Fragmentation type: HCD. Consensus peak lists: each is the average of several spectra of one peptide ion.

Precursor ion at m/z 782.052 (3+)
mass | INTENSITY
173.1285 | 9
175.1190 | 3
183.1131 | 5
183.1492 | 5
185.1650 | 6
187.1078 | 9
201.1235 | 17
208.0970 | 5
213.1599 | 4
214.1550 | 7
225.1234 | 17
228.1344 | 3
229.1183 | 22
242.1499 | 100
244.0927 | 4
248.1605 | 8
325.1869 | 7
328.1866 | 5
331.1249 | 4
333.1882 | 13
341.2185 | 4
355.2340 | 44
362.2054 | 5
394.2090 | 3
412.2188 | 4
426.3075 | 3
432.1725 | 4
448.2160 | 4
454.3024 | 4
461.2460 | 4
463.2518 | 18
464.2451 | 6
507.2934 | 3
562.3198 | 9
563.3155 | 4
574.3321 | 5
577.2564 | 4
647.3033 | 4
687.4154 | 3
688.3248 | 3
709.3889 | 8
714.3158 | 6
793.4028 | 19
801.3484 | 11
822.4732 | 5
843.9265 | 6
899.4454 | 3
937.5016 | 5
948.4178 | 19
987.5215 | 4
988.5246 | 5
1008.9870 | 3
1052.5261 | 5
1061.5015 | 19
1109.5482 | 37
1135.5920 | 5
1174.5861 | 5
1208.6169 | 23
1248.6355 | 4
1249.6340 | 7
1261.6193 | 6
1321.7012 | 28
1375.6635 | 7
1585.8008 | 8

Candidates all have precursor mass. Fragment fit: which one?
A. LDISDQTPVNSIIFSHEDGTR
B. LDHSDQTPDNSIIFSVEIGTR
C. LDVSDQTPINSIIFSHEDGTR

C, peptide LDVSDQTPINSIIFSHEDGTR. Tally of matched b and y ions: 13 for A, 3 for B and 17 for C.

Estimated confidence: 99%
Annotation: 175.1190 is y1+; 201.1235 is a2+; 229.1183 is b2+; 325.1869 is int. PIN; 328.1866 is b3+; 331.1249 is int. SDQ; 333.1882 is y3+; 412.2188 is int. PINS; 432.1725 is int. SDQT; 448.2160 is y4+; 577.2564 is y5+; 714.3158 is y6+; 793.4028 is y14++; 801.3484 is y7+; 843.9265 is y15++; 899.4454 is y16-NH3++; 948.4178 is y8+; 1008.9870 is y18++; 1061.5015 is y9+; 1174.5861 is y10+; 1261.6193 is y11+; 1375.6635 is y12+; 1585.8008 is y14+